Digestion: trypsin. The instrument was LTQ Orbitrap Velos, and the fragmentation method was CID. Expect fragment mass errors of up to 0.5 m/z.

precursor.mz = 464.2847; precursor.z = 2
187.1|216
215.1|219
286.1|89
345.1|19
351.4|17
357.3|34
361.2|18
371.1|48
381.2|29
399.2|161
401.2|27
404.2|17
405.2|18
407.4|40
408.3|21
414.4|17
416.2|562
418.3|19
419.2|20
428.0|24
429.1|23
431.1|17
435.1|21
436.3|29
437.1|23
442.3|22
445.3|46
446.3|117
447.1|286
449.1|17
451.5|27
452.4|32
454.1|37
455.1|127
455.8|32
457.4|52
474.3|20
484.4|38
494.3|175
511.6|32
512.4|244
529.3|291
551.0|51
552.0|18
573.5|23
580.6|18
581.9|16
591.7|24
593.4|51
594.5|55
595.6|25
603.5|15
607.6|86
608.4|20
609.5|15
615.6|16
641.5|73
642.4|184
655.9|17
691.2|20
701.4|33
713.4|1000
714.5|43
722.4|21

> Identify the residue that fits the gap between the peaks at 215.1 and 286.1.
Gap of 71.0 observed, consistent with residue mass 71.0 for alanine (A).

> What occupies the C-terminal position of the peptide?
R (arginine).

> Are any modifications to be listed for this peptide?
Modifications to report: none.

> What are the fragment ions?
y4	416.2
y5	529.3
y6	642.4
y7	713.4
b2	215.1
b3	286.1
b4	399.2
b5	512.4
b4-H2O	381.2
b5-H2O	494.3
a2	187.1
parent-H2O^2	455.1
y7 iso1	714.5

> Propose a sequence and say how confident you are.
TIALLPGSR, almost certain, 99%